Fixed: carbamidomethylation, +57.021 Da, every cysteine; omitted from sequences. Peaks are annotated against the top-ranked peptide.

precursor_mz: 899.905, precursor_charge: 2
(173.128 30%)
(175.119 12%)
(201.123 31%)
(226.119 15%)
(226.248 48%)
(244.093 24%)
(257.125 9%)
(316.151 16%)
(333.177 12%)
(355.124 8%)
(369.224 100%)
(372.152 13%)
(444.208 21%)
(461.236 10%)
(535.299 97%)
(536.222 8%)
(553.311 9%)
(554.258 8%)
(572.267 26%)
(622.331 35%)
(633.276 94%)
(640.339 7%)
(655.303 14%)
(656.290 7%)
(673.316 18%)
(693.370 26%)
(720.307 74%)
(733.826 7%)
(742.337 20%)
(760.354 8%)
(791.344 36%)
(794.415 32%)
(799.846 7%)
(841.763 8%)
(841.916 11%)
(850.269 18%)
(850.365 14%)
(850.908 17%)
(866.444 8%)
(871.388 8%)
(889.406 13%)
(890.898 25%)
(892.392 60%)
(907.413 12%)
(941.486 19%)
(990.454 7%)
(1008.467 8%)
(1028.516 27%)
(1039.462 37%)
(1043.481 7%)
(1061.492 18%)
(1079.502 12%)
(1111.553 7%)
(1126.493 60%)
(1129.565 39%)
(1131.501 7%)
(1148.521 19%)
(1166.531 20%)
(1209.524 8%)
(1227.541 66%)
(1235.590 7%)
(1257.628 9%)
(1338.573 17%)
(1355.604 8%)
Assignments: 173.128 is a2, 175.119 is y1, 201.123 is b2, 244.093 is internal-DQ, 257.125 is internal-QQ, 316.151 is b3, 369.224 is y3, 372.152 is internal-DQQ, 444.208 is b4, 535.299 is y5-H3PO4, 536.222 is y4, 554.258 is b5-H2O, 572.267 is b5, 622.331 is y6-H3PO4, 633.276 is y5, 655.303 is b6-H2O, 656.290 is b6-NH3, 673.316 is b6, 693.370 is y7-H3PO4, 720.307 is y6, 733.826 is y13-NH3²⁺, 742.337 is y13²⁺, 760.354 is b7, 791.344 is y7, 794.415 is y8-H3PO4, 799.846 is y14²⁺, 850.908 is parent-H3PO4²⁺, 889.406 is b8-H2O, 890.898 is parent-H2O²⁺, 892.392 is y8, 907.413 is b8, 941.486 is y9-H3PO4, 990.454 is b9-H2O, 1008.467 is b9, 1028.516 is y10-H3PO4, 1039.462 is y9, 1061.492 is b10-H2O, 1079.502 is b10, 1126.493 is y10, 1129.565 is y11-H3PO4, 1148.521 is b11-H2O, 1166.531 is b11, 1209.524 is y11-H2O, 1227.541 is y11, 1257.628 is y12-H3PO4, 1338.573 is y12-NH3, 1355.604 is y12
Peptide candidates:
- SLDQQTSFTASPS(ph)PPR [99%]
PTMs: phosphorylation on S13
Chemical formula: C73H116N21O30P
Explained intensity: 86%
Backbone bonds with an ion: 13 of 15
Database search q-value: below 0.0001
Observed mass: 1797.795 Da

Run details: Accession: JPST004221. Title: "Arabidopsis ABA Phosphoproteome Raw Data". The sample was taken from Arabidopsis thaliana. Experimental condition: strain: Col-0; genotype: wild type; material: root; treatment: abscisic acid (ABA); dose: 50 µM; time: 0 min; extract: phosphopeptide enrichment (HAMMOC). Peptides were generated by digestion with trypsin. Measured on Q Exactive (HCD).